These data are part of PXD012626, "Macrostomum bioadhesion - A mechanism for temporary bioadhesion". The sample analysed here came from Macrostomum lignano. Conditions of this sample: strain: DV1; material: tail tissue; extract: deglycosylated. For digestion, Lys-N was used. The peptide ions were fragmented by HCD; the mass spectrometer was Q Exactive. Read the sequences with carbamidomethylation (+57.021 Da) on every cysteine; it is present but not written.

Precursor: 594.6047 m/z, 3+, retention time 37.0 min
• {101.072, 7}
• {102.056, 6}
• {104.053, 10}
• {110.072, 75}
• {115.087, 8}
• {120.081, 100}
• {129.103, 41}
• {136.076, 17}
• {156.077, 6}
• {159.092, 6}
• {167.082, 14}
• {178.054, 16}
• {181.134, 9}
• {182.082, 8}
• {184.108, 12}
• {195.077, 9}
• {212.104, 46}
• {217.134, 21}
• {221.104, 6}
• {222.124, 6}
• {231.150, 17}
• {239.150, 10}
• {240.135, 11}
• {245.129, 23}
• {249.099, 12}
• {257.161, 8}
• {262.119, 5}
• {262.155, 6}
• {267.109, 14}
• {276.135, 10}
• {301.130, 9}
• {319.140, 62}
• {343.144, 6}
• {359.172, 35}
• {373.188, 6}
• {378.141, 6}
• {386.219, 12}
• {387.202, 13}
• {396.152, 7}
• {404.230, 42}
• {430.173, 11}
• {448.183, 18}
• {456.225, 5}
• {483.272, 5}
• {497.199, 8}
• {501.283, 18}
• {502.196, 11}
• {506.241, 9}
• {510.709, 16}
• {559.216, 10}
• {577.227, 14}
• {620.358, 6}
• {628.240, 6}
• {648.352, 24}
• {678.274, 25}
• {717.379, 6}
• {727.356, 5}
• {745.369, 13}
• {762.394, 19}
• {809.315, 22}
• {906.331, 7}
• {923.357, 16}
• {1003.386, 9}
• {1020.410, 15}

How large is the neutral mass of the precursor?
With 1.00728 as the proton mass, (m/z − 1.00728) × 3 = 1780.792 Da.

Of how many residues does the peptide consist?
Length: 14 residues.

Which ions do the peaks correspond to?
- y1 +Y, 182.082
- y2 +H, 319.140
- y3 +E, 448.183
- y4 +E, 577.227
- y5 +T, 678.274
- y6 +M, 809.315
- y7 +N, 923.357
- y8 +P, 1020.410
- y8++, 510.709
- b2 +KQ, 257.161
- b3 +F, 404.230
- b4 +P, 501.283
- b5 +F, 648.352
- b6 +N, 762.394
- y2-H2O, 301.130
- y3-H2O, 430.173
- y4-H2O, 559.216
- y6-H2O++, 396.152
- y7-NH3, 906.331
- y8-NH3, 1003.386
- y8-NH3++, 502.196
- b2-H2O, 239.150
- b2-NH3, 240.135
- b3-H2O, 386.219
- b3-NH3, 387.202
- b4-H2O, 483.272
- b6-NH3, 745.369
- b6-NH3++, 373.188
- a5, 620.358
- internal NP-CO, 184.108
- internal NP, 212.104
- internal FP-CO, 217.134
- internal FP, 245.129
- internal EH-H2O, 249.099
- internal FN, 262.119
- internal EH, 267.109
- internal QF, 276.135
- internal PNM, 343.144
- internal PFN, 359.172
- internal PFNP, 456.225
- internal TEEH, 497.199
- internal FPFN, 506.241
- imm Q, 101.072
- imm E, 102.056
- imm M, 104.053
- imm H, 110.072
- imm F, 120.081
- imm Y, 136.076

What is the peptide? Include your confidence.
KQFPFNPNMTEEHY
Probability correct: 99%
Also possible: none